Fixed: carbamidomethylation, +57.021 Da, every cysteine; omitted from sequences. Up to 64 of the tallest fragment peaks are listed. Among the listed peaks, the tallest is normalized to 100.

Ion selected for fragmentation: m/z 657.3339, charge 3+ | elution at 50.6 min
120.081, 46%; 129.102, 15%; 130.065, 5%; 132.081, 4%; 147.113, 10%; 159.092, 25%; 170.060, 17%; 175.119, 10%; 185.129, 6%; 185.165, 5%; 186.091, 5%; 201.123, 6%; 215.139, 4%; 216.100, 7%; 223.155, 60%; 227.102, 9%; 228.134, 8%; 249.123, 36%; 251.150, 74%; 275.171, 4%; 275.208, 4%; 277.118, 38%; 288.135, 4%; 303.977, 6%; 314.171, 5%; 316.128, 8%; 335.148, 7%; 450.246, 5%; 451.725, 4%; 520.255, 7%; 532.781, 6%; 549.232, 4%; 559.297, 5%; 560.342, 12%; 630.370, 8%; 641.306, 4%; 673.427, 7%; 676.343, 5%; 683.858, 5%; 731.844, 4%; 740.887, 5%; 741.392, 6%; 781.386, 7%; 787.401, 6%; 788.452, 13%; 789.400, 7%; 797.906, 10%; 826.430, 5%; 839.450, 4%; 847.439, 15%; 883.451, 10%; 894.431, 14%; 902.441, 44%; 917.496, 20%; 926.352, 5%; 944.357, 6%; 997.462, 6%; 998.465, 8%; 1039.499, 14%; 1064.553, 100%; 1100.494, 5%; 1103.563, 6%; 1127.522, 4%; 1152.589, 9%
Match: FEVNNTILHPEIVECR (prob. 99%)
Modifications: only the fixed ones
Precursor mass error: +3.6 ppm
Explained intensity: 32%
Cleavages seen: 10 of 15
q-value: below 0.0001
Species: Homo sapiens
Order not shown by the fragments: F1-E2, T6-I7, P10-E11, I12-E14
Fragment ions: 120.081 [Imm-F], 175.119 [y1], 249.123 [a2], 277.118 [b2], 335.148 [y2], 451.725 [y7++], 520.255 [y8++], 676.343 [y5], 683.858 [y11++], 740.887 [y12++], 741.392 [y12++ isotope], 789.400 [y13-NH3++], 797.906 [y13++], 847.439 [y14++], 902.441 [y7], 1039.499 [y8], 1152.589 [y9]

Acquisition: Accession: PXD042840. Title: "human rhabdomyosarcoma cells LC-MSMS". The specimen is from Homo sapiens. Protein cleavage by trypsin. The instrument in this experiment was Q Exactive HF; ions were fragmented by HCD.